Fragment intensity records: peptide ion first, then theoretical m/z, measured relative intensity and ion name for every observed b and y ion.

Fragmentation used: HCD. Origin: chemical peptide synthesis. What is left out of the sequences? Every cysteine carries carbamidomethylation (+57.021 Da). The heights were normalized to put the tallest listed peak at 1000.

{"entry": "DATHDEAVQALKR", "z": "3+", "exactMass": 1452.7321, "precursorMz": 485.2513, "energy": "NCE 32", "Mz": [740.285, 487.335, 615.394, 583.817, 669.247, 416.298, 839.353, 175.119, 303.214, 515.288, 187.071, 634.341, 540.205, 714.462, 244.171, 308.200, 370.646, 1029.569, 425.178, 357.735, 785.499, 335.127, 393.253, 420.180, 914.542, 208.653, 457.775, 288.119, 484.209, 967.412, 1038.449], "rel": [1000, 890, 820, 340, 340, 310, 260, 240, 160, 160, 130, 130, 100, 100, 90, 90, 80, 80, 70, 50, 50, 40, 40, 40, 40, 30, 30, 20, 20, 20, 20], "label": ["b7+", "y4+", "y5+", "y10++", "b6+", "y3+", "b8+", "y1+", "y2+", "y9++", "b2+", "y11++", "b5+", "y6+", "y4++", "y5++", "b7++", "y9+", "b4+", "y6++", "y7+", "b6++", "y7++", "b8++", "y8+", "y3++", "y8++", "b3+", "b9++", "b9+", "b10+"]}

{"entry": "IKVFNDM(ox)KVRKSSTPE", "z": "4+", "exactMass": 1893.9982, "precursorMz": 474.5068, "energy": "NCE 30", "Mz": [245.113, 550.971, 594.645, 242.186, 551.947, 148.060, 704.348, 777.883, 647.327, 341.255, 518.924, 717.393, 516.296, 589.814, 393.545, 452.248, 648.320, 827.417, 346.161, 344.533, 359.200, 517.289], "rel": [1000, 290, 250, 230, 200, 160, 150, 140, 80, 70, 70, 70, 40, 40, 30, 30, 30, 30, 20, 10, 10, 10], "label": ["y2+", "b14+++", "y15+++", "b2+", "y14+++", "y1+", "y12++", "y13++", "y11++", "b3+", "y13+++", "b6+", "y9++", "y10++", "y10+++", "y8++", "y6+", "y14++", "y3+", "y9+++", "b6++", "b13+++"]}

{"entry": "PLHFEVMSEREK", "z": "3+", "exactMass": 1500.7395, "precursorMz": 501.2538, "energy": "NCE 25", "Mz": [646.309, 648.331, 577.779, 702.851, 723.382, 624.314, 779.372, 211.144, 348.203, 312.661, 362.195, 390.189, 439.724, 324.669, 561.299, 147.113, 878.440, 504.245, 678.324, 216.632, 1007.483, 1154.551, 613.803, 854.423], "rel": [1000, 450, 260, 230, 230, 210, 200, 160, 160, 140, 120, 120, 90, 70, 70, 60, 60, 50, 50, 40, 40, 40, 20, 20], "label": ["y10++", "y5+", "y9++", "y11++", "b6+", "b5+", "y6+", "b2+", "b3+", "b5++", "b6++", "y6++", "y7++", "y5++", "y4+", "y1+", "y7+", "y8++", "b11++", "y3++", "y8+", "y9+", "b10++", "b7+"]}

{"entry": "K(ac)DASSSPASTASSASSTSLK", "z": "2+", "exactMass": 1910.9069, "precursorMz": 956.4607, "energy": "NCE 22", "Mz": [1294.649, 1381.681, 618.273, 867.442, 357.177, 1468.713, 531.241, 1039.527, 1126.559, 1555.745, 286.140, 444.209, 780.410, 813.894, 1626.782, 693.378, 786.363, 622.341, 873.395, 974.443, 1197.596], "rel": [1000, 330, 290, 180, 150, 150, 140, 140, 120, 120, 110, 110, 110, 70, 70, 60, 60, 50, 50, 40, 40], "label": ["y14+", "y15+", "b6+", "y9+", "b3+", "y16+", "b5+", "y11+", "y12+", "y17+", "b2+", "b4+", "y8+", "y18++", "y18+", "y7+", "b8+", "y6+", "b9+", "b10+", "y13+"]}